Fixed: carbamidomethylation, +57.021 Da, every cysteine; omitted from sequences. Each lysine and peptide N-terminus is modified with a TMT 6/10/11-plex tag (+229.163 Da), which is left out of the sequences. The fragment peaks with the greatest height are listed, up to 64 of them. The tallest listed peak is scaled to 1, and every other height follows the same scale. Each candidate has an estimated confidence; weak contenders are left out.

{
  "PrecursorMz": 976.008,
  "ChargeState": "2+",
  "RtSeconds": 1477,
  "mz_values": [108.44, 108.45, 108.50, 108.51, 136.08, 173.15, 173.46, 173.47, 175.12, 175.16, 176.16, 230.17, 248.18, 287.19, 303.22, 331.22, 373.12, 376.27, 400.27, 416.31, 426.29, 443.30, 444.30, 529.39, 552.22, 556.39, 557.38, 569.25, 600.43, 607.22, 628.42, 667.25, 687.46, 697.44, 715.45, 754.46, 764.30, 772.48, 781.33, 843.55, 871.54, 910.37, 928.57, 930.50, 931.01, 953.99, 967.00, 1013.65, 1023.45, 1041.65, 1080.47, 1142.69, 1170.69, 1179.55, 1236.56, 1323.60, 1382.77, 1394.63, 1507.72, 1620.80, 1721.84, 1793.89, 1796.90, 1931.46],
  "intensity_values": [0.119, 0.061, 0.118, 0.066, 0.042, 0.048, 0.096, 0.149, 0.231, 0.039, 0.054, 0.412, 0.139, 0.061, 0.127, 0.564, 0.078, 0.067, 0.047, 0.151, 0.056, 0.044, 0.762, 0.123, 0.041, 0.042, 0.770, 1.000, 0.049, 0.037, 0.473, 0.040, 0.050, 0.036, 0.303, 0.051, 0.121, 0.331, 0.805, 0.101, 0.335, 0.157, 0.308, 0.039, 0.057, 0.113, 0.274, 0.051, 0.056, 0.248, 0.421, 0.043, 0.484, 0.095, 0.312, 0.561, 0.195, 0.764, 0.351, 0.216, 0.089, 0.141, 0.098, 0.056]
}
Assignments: 175.12 y1 | 569.25 y4 | 781.33 y6 | 910.37 y7 | 1023.45 y8 | 1080.47 y9 | 1179.55 y10 | 1236.56 y11 | 1323.60 y12 | 1394.63 y13 | 1507.72 y14 | 1620.80 y15 | 331.22 b1 | 444.30 b2 | 557.38 b3 | 628.42 b4 | 715.45 b5 | 772.48 b6 | 871.54 b7 | 928.57 b8 | 1041.65 b9 | 1170.69 b10 | 1382.77 b12 | 552.22 y4-NH3 | 667.25 y5-NH3 | 764.30 y6-NH3 | 426.29 b2-H2O | 697.44 b5-H2O | 754.46 b6-H2O | 303.22 a1 | 416.31 a2 | 529.39 a3 | 600.43 a4 | 687.46 a5 | 843.55 a7 | 1013.65 a9 | 1142.69 a10 | 967.00 prec-H2O^2 | 373.12 PDC internal | 607.22 PDCYA internal | 136.08 immonium Y | 230.17 cleaved tag
Peptide call: TLIASGVGIEPDCYAR (prob. 99%)
Mods: only the fixed ones | Elemental formula: C82[13C]4H140N21[15N]O27S | Monoisotopic mass: 1950.0084 Da | Backbone bonds with an ion: 12 of 15 | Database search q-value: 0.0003 | From protein: Chitin synthase export chaperone (CTHT_0072160, G0SFU4) | Taxon: Chaetomium thermophilum

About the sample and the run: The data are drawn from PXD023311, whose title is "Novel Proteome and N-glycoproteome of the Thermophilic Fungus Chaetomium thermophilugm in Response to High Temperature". The specimen is from Thermochaetoides thermophila. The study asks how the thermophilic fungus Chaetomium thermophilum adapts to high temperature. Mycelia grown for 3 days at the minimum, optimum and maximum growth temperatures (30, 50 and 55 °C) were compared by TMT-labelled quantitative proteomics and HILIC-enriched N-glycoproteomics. Sample conditions: strain: CGMCC 3.17990; material: mycelium; medium: CCM medium; time: 3 days growth; temperature: 30, 50 and 55 °C mixed in one TMT set; fraction: 4. The protease here was trypsin. Mass spectrometer Q Exactive Plus, fragmentation HCD.